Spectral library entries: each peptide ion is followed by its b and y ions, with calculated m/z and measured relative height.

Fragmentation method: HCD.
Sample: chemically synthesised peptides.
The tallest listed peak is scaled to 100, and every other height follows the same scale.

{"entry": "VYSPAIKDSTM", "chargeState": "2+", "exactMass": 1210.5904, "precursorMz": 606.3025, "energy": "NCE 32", "mz_values": [862.434, 263.139, 431.721, 949.466, 581.260, 694.344, 765.381, 350.171, 150.058, 251.106, 475.237, 1112.529, 1062.547], "intensity_values": [100, 70, 67, 58, 43, 37, 29, 23, 22, 21, 16, 5, 3], "assignment": ["y8", "b2", "y8^2", "y9", "y5", "y6", "y7", "b3", "y1", "y2", "y9^2", "y10", "b10"]}

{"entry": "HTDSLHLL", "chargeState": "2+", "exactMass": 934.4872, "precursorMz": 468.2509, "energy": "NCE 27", "mz_values": [346.162, 402.704, 554.257, 691.316, 245.186, 798.436, 239.114, 132.102, 382.245, 697.388, 804.400], "intensity_values": [100, 29, 28, 22, 13, 13, 8, 6, 6, 6, 2], "assignment": ["b6^2", "b7^2", "b5", "b6", "y2", "y7", "b2", "y1", "y3", "y6", "b7"]}

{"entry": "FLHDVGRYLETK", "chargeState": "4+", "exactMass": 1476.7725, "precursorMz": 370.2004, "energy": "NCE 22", "mz_values": [444.242, 406.547, 540.788, 433.740, 248.160, 483.274, 609.317, 257.126, 513.246, 615.817, 147.113, 494.754, 398.219, 410.880, 551.296, 199.613, 377.203, 413.222], "intensity_values": [100, 35, 23, 20, 15, 10, 9, 5, 5, 5, 4, 4, 3, 3, 3, 2, 1, 1], "assignment": ["y11^3", "y10^3", "y9^2", "y7^2", "y2", "y8^2", "y10^2", "b4^2", "b4", "b10^2", "y1", "b8^2", "b3", "b10^3", "b9^2", "b3^2", "y3", "b7^2"]}

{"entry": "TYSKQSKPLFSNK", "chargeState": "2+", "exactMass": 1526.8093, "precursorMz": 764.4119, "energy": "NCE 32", "mz_values": [705.393, 632.356, 920.520, 265.118, 1048.579, 348.188, 1263.706, 608.304, 495.256, 261.156, 147.113, 588.840, 833.488, 823.431, 352.150, 695.336, 1033.568], "intensity_values": [100, 76, 52, 51, 50, 49, 36, 35, 32, 31, 19, 17, 17, 16, 15, 12, 12], "assignment": ["y6", "y11^2", "y8", "b2", "y9", "y3", "y11", "b5", "y4", "y2", "y1", "y10^2", "y7", "b7", "b3", "b6", "b9"]}

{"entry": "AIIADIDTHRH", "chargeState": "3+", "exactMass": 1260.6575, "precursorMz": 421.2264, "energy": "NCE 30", "mz_values": [482.733, 539.275, 185.128, 665.311, 447.215, 389.701, 893.422, 550.284, 156.077, 964.460, 449.237, 778.395, 312.178, 275.646, 333.159, 298.213, 225.122], "intensity_values": [100, 71, 55, 48, 41, 36, 36, 34, 25, 20, 16, 16, 14, 10, 10, 3, 2], "assignment": ["y8^2", "y9^2", "b2", "y5", "y7^2", "y6^2", "y7", "y4", "y1", "y8", "y3", "y6", "y2", "y4^2", "y5^2", "b3", "y3^2"]}

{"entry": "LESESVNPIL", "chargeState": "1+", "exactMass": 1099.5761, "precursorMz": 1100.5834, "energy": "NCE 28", "mz_values": [456.282, 342.239, 759.352, 645.309, 459.209, 546.241, 243.134, 969.489, 856.405, 245.186, 330.166, 858.457, 555.350, 642.382], "intensity_values": [100, 84, 60, 27, 18, 18, 17, 16, 15, 11, 11, 4, 3, 2], "assignment": ["y4", "y3", "b7", "b6", "b4", "b5", "b2", "b9", "b8", "y2", "b3", "y8", "y5", "y6"]}

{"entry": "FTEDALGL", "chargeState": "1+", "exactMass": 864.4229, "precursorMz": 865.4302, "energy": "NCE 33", "mz_values": [493.193, 249.123, 564.230, 378.166, 189.123, 302.207, 677.314], "intensity_values": [100, 82, 75, 18, 16, 15, 11], "assignment": ["b4", "b2", "b5", "b3", "y2", "y3", "b6"]}

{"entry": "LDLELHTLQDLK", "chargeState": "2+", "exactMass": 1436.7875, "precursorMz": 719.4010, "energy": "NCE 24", "mz_values": [605.346, 854.473, 1178.605, 260.197, 717.414, 471.245, 967.557, 147.113, 721.388, 1291.689, 662.859, 584.329, 503.282, 375.224, 1063.578, 1096.600, 342.202, 935.520, 616.366, 822.436, 229.118, 548.803, 589.806, 484.282, 1209.684, 427.740], "intensity_values": [100, 69, 52, 49, 45, 35, 31, 29, 25, 25, 23, 20, 18, 17, 17, 16, 15, 15, 14, 14, 13, 12, 12, 10, 6, 3], "assignment": ["y10^2", "y7", "b10", "y2", "y6", "b4", "y8", "y1", "b6", "b11", "y11^2", "b5", "y4", "y3", "b9", "y9", "b3", "b8", "y5", "b7", "b2", "y9^2", "b10^2", "y8^2", "y10", "y7^2"]}

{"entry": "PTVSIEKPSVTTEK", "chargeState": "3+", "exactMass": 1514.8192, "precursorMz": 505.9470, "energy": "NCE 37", "mz_values": [761.404, 199.108, 385.208, 478.251, 664.351, 147.113, 377.203, 381.206, 577.319, 609.832, 889.499, 1018.542, 276.155, 298.176, 1218.658, 445.253, 659.367, 709.891, 1131.626, 498.292, 566.316, 627.335, 289.163, 509.774, 755.430], "intensity_values": [100, 45, 34, 34, 31, 29, 26, 25, 16, 16, 16, 16, 14, 11, 8, 7, 4, 4, 4, 3, 3, 3, 2, 2, 2], "assignment": ["y7", "b2", "b4", "y4", "y6", "y1", "y3", "y7^2", "y5", "y11^2", "y8", "y9", "y2", "b3", "y11", "y8^2", "y12^2", "y13^2", "y10", "b5", "y10^2", "b6", "y5^2", "y9^2", "b7"]}